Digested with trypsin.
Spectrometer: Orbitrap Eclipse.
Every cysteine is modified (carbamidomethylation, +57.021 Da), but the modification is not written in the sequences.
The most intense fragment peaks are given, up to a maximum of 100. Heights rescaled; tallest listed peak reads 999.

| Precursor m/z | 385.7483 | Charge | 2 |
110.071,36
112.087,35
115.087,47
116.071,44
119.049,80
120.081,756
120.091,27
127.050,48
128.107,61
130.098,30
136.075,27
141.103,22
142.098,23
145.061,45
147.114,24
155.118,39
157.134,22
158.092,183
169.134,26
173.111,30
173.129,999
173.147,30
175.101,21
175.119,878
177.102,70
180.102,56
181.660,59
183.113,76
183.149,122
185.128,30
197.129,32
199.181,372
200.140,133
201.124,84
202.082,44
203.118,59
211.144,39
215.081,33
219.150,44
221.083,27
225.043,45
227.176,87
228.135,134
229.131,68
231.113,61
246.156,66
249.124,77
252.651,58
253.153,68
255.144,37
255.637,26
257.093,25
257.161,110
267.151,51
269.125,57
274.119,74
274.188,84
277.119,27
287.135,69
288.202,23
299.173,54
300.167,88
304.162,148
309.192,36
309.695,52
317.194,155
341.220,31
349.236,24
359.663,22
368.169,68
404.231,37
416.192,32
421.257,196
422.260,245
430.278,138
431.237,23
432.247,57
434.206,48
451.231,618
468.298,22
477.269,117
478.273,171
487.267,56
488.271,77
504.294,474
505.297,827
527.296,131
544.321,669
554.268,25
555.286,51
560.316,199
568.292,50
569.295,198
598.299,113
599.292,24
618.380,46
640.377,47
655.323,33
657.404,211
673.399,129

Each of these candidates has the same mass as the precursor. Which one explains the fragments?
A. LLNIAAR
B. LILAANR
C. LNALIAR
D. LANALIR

Answer: A
Series b and y, matched ions: 8 for A, 5 for B, 5 for C and 5 for D.

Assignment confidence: 99%
Matched peaks: {"y1": 175.119, "y5": 544.321, "a2": 199.181, "y6": 657.404, "y1-NH3": 158.092, "y3": 317.194, "y4": 430.278, "y5-NH3": 527.296, "y3-NH3": 300.167, "b2": 227.176, "y2-NH3": 229.131, "y2": 246.156, "internal-NIA": 299.173, "y6-NH3": 640.377, "immonium R-NH3": 112.087, "b3": 341.220}